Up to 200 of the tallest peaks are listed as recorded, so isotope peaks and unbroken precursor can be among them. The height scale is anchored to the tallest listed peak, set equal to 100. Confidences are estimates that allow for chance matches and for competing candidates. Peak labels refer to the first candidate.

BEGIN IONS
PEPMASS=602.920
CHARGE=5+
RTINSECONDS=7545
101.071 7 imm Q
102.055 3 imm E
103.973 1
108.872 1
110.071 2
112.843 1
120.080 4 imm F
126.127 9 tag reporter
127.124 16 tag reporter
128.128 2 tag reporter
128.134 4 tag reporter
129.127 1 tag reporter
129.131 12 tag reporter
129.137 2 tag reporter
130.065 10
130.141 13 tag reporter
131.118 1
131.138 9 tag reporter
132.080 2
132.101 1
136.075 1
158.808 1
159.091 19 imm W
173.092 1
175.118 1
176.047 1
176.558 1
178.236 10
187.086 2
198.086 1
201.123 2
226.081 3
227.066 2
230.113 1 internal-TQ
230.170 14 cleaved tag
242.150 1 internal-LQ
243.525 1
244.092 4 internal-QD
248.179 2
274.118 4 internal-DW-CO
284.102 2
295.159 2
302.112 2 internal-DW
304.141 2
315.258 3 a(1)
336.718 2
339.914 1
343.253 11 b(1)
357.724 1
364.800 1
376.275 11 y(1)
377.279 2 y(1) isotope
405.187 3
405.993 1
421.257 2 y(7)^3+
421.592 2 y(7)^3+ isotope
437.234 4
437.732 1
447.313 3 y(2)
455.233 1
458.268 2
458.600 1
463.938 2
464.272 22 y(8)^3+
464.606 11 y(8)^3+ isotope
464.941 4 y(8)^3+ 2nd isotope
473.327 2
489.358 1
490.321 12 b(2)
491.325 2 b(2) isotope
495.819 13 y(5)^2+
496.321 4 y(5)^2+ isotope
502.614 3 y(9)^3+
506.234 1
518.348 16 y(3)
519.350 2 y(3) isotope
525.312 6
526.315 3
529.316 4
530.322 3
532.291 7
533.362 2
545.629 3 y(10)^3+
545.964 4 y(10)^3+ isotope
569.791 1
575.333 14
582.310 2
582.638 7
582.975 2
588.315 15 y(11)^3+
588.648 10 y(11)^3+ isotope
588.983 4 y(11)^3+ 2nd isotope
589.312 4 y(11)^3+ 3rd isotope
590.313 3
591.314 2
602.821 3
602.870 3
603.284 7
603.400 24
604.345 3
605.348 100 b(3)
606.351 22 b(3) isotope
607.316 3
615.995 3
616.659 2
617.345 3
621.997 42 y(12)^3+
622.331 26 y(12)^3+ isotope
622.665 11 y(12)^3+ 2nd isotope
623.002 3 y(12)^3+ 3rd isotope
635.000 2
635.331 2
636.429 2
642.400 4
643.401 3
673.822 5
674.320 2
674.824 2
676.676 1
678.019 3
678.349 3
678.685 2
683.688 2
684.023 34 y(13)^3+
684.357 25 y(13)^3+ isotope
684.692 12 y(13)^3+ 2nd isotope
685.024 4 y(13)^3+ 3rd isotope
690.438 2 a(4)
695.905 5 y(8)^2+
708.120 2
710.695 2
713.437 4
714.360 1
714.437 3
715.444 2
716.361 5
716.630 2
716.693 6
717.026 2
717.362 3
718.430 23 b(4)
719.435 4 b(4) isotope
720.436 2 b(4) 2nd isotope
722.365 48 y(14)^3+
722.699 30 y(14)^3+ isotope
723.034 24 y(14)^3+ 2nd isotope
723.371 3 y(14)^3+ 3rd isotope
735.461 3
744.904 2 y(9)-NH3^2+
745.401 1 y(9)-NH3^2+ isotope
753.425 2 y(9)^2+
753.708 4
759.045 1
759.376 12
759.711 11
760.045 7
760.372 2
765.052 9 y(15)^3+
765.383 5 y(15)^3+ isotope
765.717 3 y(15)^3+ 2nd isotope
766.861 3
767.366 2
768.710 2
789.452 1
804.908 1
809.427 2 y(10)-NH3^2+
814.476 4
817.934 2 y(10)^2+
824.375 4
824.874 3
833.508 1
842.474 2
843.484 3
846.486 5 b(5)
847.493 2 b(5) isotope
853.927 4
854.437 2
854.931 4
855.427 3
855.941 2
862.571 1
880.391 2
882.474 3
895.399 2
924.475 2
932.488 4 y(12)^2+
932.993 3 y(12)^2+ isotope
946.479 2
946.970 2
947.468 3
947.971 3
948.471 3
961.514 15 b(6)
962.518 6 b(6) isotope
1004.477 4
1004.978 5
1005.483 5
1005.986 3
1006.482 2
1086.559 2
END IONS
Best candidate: [TMT6plex]-IFDLQDWTQEDERDK[TMT6plex]DAAK[TMT6plex]
Confidence in the match: secure, 99%
Mods: a TMT 6/10/11-plex tag on the N-terminus, a TMT 6/10/11-plex tag on K15 and a TMT 6/10/11-plex tag on K19 | Formula: C124[13C]12H211N30[15N]3O43 | Intensity explained: 67% | Backbone bonds with an ion: 16 of 18 | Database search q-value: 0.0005 | Protein: Succinate--CoA ligase [ADP-forming] subunit beta, mitochondrial (SUCLA2, A0ABI7ZC75) | Order not fixed by the main ion series: R13-D14, K15-D16

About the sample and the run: Sample species: Felis catus. The sample: material: kidney cortex. The protease used was trypsin. Data acquired on Orbitrap Fusion Lumos.